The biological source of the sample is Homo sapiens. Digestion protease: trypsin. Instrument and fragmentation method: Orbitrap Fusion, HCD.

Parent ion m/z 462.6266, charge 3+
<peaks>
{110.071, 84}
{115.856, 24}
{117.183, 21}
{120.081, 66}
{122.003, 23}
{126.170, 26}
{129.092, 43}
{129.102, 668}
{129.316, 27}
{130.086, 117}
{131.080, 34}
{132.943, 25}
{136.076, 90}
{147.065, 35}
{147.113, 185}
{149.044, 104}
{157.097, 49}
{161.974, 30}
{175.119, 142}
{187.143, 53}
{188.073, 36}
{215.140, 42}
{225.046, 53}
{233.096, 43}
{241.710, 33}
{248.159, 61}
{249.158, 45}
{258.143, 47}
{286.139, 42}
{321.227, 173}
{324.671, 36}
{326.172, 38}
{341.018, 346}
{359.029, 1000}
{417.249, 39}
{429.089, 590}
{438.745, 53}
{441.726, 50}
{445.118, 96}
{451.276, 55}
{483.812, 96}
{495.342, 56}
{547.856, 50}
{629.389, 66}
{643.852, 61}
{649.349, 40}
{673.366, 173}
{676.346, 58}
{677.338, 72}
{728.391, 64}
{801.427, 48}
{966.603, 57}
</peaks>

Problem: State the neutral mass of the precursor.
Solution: 1384.858 Da, which is the difference m/z − 1.00728 multiplied by 3.

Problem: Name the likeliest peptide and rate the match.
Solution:
- KYKPLDLRPKK [0.99]

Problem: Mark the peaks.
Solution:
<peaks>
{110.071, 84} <n/a>
{115.856, 24} <n/a>
{117.183, 21} <n/a>
{120.081, 66} <n/a>
{122.003, 23} <n/a>
{126.170, 26} <n/a>
{129.092, 43} <n/a>
{129.102, 668} <y1-H2O+>
{129.316, 27} <n/a>
{130.086, 117} <y1-NH3+>
{131.080, 34} <n/a>
{132.943, 25} <n/a>
{136.076, 90} <imm Y>
{147.065, 35} <n/a>
{147.113, 185} <y1+>
{149.044, 104} <n/a>
{157.097, 49} <n/a>
{161.974, 30} <n/a>
{175.119, 142} <n/a>
{187.143, 53} <n/a>
{188.073, 36} <n/a>
{215.140, 42} <n/a>
{225.046, 53} <n/a>
{233.096, 43} <n/a>
{241.710, 33} <n/a>
{248.159, 61} <n/a>
{249.158, 45} <n/a>
{258.143, 47} <n/a>
{286.139, 42} <n/a>
{321.227, 173} <y5++>
{324.671, 36} <n/a>
{326.172, 38} <n/a>
{341.018, 346} <n/a>
{359.029, 1000} <n/a>
{417.249, 39} <n/a>
{429.089, 590} <n/a>
{438.745, 53} <n/a>
{441.726, 50} <n/a>
{445.118, 96} <n/a>
{451.276, 55} <n/a>
{483.812, 96} <y8++>
{495.342, 56} <n/a>
{547.856, 50} <y9++>
{629.389, 66} <y10++>
{643.852, 61} <n/a>
{649.349, 40} <n/a>
{673.366, 173} <n/a>
{676.346, 58} <n/a>
{677.338, 72} <n/a>
{728.391, 64} <n/a>
{801.427, 48} <n/a>
{966.603, 57} <y8+>
</peaks>

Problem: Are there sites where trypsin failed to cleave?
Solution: 2, after K1 and K10.